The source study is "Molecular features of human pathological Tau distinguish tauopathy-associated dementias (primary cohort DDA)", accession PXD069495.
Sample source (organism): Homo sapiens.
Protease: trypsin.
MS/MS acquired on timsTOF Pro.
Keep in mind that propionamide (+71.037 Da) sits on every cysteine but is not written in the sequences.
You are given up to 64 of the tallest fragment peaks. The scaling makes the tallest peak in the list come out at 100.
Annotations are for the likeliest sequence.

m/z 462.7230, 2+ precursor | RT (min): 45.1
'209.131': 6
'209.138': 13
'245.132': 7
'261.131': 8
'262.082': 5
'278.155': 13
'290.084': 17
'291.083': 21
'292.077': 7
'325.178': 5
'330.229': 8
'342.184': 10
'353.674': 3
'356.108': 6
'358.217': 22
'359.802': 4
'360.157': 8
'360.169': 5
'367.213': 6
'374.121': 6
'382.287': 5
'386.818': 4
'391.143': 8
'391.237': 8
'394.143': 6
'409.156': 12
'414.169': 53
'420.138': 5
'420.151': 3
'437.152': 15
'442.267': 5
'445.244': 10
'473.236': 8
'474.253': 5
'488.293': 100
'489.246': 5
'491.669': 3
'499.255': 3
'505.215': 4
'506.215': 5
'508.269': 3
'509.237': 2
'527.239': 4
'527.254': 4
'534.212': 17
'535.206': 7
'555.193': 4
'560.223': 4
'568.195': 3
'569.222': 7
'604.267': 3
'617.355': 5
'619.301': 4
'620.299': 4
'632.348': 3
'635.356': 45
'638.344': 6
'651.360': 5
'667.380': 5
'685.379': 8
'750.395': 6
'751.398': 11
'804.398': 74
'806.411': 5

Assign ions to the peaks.
y4 at 488.293 | y5 at 635.356 | int FPI at 358.217 | b2 at 290.084 | b4 at 534.212 | b3 at 437.152 | y2 at 278.155 | a3 at 409.156 | int PIM at 342.184 | int DFP at 360.157 | y2-NH3 at 261.131 | y3 at 391.237 | y6 at 750.395 | a2 at 262.082

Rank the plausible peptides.
CDFPIMK
Probability: 0.99